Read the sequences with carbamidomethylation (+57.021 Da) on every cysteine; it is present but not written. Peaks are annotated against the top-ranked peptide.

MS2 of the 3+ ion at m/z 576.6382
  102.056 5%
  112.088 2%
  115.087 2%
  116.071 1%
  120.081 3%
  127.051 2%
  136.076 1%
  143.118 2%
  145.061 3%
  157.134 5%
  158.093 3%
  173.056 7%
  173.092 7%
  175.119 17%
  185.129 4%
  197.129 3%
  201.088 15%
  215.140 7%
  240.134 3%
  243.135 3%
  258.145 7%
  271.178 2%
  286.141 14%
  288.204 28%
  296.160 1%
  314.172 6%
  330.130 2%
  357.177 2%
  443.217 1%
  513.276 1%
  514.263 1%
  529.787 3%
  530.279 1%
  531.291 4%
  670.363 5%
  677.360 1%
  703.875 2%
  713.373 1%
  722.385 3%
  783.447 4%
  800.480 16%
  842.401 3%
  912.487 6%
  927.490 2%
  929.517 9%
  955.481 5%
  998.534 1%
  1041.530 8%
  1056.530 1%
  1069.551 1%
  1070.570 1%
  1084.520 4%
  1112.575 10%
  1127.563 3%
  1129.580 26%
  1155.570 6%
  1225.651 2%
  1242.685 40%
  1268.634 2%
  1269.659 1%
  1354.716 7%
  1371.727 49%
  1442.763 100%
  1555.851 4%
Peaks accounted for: 1442.763 -> y12, 1371.727 -> y11, 1242.685 -> y10, 288.204 -> y2, 175.119 -> y1, 800.480 -> y6, 201.088 -> internal-AE, 286.141 -> b3, 1112.575 -> y9-17, 929.517 -> y7, 215.140 -> internal-EL-28, 258.145 -> a3, 173.056 -> b2, 173.092 -> internal-AE-28, 912.487 -> y7-17, 314.172 -> internal-LAE, 157.134 -> internal-LA-28, 102.056 -> imm(E), 670.363 -> y5-17, 783.447 -> y6-17, 185.129 -> internal-LA, 531.291 -> y4, 1555.851 -> y13, 145.061 -> a2, 158.093 -> y1-17, 243.135 -> internal-EL, 529.787 -> y8^2, 357.177 -> b4, 1225.651 -> y10-17, 330.130 -> internal-AEE, 271.178 -> y2-17, 112.088 -> imm(R-17), 677.360 -> y11-18^2, 713.373 -> y12-17^2, 514.263 -> y4-17, 513.276 -> y4-18, 443.217 -> internal-ELAE, 296.160 -> internal-LAE-18
Assignment: DGLAELAEEIRNELR
Est. probability: 0.99
Error: +4.5 ppm
Matched intensity: 81%
From protein: Glycine--tRNA ligase (glyQS, A0A0B7GZ58)
Position in protein: 365-379
Measured neutral mass: 1726.893 Da
Order not fixed by the main ion series: D1-G2, L6-A7, I10-R11, N12-E13

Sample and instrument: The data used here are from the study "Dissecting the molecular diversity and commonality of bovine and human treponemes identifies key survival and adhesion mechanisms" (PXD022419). Experimental condition: material: cell pellet. The digestion used trypsin. Measurements were performed with Q Exactive as the instrument.